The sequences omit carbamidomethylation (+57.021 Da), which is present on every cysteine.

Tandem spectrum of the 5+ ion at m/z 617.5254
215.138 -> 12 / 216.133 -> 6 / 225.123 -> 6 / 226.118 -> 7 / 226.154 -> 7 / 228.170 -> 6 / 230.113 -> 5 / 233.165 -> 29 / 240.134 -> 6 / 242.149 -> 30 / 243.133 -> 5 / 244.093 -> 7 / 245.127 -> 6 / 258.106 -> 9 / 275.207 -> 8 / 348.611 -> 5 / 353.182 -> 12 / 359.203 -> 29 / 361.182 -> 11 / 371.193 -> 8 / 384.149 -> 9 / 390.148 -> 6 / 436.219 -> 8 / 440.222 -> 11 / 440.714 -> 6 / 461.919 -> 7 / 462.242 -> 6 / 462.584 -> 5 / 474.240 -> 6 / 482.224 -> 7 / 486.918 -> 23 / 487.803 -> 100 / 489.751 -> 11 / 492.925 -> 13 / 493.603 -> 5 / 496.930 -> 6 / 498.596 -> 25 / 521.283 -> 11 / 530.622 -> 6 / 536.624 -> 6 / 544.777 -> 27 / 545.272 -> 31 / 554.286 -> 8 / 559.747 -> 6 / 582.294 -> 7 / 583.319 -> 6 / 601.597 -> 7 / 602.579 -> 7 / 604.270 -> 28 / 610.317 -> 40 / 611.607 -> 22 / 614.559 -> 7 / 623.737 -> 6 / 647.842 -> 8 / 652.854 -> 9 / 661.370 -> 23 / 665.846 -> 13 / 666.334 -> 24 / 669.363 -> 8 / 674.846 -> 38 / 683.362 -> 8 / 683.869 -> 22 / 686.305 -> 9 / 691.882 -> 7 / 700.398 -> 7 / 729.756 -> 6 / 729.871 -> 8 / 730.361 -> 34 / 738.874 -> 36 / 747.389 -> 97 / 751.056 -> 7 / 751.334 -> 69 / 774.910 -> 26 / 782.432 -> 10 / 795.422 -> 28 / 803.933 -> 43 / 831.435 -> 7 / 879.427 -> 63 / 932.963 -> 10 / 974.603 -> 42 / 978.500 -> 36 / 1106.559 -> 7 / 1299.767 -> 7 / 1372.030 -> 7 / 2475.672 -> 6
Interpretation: GDSEHKRKKVEAQLQELQVKFNEGER isolated at M+1 - probable, 90%
Share of listed intensity explained: 59%
Backbone bonds with an ion: 13 of 25
From protein: Myosin-9 (MYH9, P35579)
Observed mass: 3082.591 Da (M+1 peak)
Ions assigned: 215.14: internal EL-CO | 225.12: internal EL-H2O | 228.17: internal KV | 230.11: internal QE-CO | 242.15: internal QL | 243.13: internal EL | 244.09: internal NE | 258.11: internal QE | 353.18: internal LQE-H2O | 361.18: y3 | 371.19: internal LQE | 440.22: y7++ | 489.75: y8++ | 492.93: y12+++ | 498.60: b13+++ | 530.62: y13+++ | 544.78: y9-H2O++ | 545.27: y9-NH3++ | 583.32: b10++ | 604.27: y5 | 610.32: y10++ | 647.84: b11++ | 665.85: y11-H2O++ | 666.33: y11-NH3++ | 674.85: y11++ | 683.36: b12++ | 683.87: b12++ isotope | 729.87: y12-H2O++ | 730.36: y12-NH3++ | 738.87: y12++ | 747.39: b13++ | 751.33: y6 | 795.42: y13++ | 803.93: b14++ | 879.43: y7 | 978.50: y8 | 1106.56: y9

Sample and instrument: Biological source: Homo sapiens. The protein sample was treated with trypsin for digestion. Precursor fragmentation: HCD.